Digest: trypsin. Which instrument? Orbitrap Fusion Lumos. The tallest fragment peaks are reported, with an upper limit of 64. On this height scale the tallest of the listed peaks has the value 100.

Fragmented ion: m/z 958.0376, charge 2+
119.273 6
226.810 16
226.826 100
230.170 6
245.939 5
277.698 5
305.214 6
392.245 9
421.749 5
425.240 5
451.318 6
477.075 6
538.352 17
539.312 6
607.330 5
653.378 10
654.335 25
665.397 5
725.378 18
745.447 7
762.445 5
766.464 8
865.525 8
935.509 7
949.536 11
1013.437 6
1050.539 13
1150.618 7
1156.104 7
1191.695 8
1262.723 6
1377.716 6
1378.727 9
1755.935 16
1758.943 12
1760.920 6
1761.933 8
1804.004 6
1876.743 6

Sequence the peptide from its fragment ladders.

From precursor m/z 958.0376 and charge 2+, the neutral mass comes to 1914.061 Da.

y ions, from the C-terminus, starting at water plus a proton (19.018):
y1 451.318: +432.300 = K(+304.21)
y2 538.352: +87.034 = S
y3 653.378: +115.026 = D
y4 766.464: +113.086 = L/I
y5 865.525: +99.061 = V
Gap from the last y ion to MH+: 1049.54 = a gap, left open

The b ladder begins at 1.007 (a proton) and is read from the N-terminus:
b1 392.245: +391.238 = S with the terminal +304.21
b2 539.312: +147.067 = F
b3 654.335: +115.023 = D
b4 725.378: +71.043 = A
b6 935.509: +210.131 = a gap that fits L/I + P (order open)
b7 1050.539: +115.030 = D
b 1377.716: +327.177 = a gap, left open
Last b ion to whole peptide (MH+, less water): 519.34 = a gap that fits K(+304.21) + S (order open)

Combined: (tmtpro)-SFDA{210.131}DVLDSK(tmtpro). These steps give only the mass of each gap. Leu and Ile weigh the same, so both are written L.

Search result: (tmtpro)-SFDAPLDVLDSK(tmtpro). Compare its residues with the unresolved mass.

PL weighs 210.137, for the gap of 210.131.
Calculated mass 1914.060 Da; observed 1914.061 Da.

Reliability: near certain, 99%
Labelled peaks: 305.214 = whole tag, 392.245 = b(1), 425.240 = int PLDV, 451.318 = y(1), 538.352 = y(2), 539.312 = b(2), 653.378 = y(3), 654.335 = b(3), 725.378 = b(4), 766.464 = y(4), 865.525 = y(5), 935.509 = b(6), 949.536 = precursor-NH3^2+, 1050.539 = b(7), 1377.716 = b(10), 1378.727 = b(10) isotope